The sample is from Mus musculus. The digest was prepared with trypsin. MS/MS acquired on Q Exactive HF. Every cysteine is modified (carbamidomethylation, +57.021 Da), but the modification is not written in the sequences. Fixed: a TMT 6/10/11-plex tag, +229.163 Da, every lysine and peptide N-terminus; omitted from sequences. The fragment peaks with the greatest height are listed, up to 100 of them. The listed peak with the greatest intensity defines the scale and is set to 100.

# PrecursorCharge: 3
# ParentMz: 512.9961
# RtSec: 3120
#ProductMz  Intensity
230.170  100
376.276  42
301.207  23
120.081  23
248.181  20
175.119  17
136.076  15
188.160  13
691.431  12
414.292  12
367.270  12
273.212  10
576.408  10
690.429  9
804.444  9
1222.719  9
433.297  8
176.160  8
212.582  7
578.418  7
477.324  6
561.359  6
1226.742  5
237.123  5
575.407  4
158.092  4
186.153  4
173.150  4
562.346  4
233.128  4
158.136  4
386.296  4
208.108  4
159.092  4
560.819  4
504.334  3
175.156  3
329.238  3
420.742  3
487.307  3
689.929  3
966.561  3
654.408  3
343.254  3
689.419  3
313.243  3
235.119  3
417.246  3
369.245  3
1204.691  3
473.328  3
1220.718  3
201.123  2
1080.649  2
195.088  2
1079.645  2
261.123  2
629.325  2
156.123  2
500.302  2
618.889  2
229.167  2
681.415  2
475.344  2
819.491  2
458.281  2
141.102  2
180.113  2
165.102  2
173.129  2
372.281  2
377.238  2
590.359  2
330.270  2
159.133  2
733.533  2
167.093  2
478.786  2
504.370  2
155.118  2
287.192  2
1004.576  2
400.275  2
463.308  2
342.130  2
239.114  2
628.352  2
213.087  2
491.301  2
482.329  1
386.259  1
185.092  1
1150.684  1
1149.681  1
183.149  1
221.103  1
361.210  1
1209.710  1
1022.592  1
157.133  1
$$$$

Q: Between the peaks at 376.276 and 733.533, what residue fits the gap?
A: Here the gap is 357.257, a match for lysine (K) with a TMT 6/10/11-plex tag with its residue mass of 357.258.

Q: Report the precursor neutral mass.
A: That works out to 1535.966 Da: (m/z − 1.00728) × 3.

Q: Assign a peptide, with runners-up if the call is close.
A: AIFQDKK [0.99]

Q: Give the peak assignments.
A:
imm. F: 120.081
tag ion: 230.170
a(1)+: 273.212
b(1)+: 301.207
y(2)++: 367.270
y(1)+: 376.276
a(2)+: 386.296
b(2)+: 414.292
b(3)+: 561.359
y(5)++: 562.346
y(6)++: 618.889
b(4)+: 689.419
y(2)+: 733.533
b(5)+: 804.444

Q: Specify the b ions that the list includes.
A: b1, b2, b3, b4 and b5.

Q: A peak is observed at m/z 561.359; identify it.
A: m/z 561.359 is b(3)+: the first 3 residues (AIF), charge 1+.